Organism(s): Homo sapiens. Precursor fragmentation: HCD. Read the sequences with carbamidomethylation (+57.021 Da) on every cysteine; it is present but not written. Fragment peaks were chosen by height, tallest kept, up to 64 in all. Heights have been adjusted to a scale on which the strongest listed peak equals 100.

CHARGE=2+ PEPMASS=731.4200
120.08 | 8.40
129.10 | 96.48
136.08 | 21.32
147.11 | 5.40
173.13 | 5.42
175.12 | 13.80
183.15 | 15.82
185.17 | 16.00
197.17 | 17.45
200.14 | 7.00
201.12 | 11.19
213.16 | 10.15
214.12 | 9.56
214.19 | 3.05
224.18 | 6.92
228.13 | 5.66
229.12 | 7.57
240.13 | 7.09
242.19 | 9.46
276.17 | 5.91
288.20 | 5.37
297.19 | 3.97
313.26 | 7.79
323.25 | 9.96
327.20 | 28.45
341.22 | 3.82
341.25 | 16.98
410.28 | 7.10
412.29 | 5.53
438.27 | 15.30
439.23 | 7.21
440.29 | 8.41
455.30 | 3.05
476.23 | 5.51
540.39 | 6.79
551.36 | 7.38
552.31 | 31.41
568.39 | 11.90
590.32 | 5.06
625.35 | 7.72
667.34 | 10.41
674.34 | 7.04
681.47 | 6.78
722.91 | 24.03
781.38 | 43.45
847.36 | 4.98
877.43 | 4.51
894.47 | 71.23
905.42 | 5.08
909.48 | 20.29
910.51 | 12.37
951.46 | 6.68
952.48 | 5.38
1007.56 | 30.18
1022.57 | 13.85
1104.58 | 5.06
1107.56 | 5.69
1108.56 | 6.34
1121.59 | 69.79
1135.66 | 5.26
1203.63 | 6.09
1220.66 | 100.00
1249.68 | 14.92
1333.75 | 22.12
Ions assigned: y10+ 1220.66 | y7+ 894.47 | y9+ 1121.59 | y6+ 781.38 | y4+ 552.31 | y8+ 1007.56 | int IVN 327.20 | p-NH3++ 722.91 | y11+ 1333.75 | immonium Y 136.08 | b3+ 341.25 | int IV-CO 185.17 | b4-NH3+ 438.27 | y1+ 175.12 | int DL-CO 201.12 | y5+ 667.34 | int IV 213.16 | b3-H2O+ 323.25 | int VN 214.12 | b2+ 242.19 | int IVNL 440.29 | a3+ 313.26 | int DL 229.12 | b5-NH3+ 551.36 | y3+ 439.23 | int NL-CO 200.14 | b2-H2O+ 224.18 | b6+ 681.47 | y10-NH3+ 1203.63 | y2+ 276.17 | int NL 228.13 | y9-NH3+ 1104.58 | y7-NH3+ 877.43 | int NLL 341.22 | b4+ 455.30 | a2+ 214.19
ID: KIVNLLNDLYTR
Match confidence: 90%
Theoretical neutral mass: 1460.8351 Da | Intensity explained: 67% | Bonds covered: 11 of 11 | From protein: Guanylate cyclase soluble subunit beta-1 (GUCY1B1, Q02153) | Position in protein: 445-456 | Neutral mass: 1460.825 Da | Order not shown by the fragments: none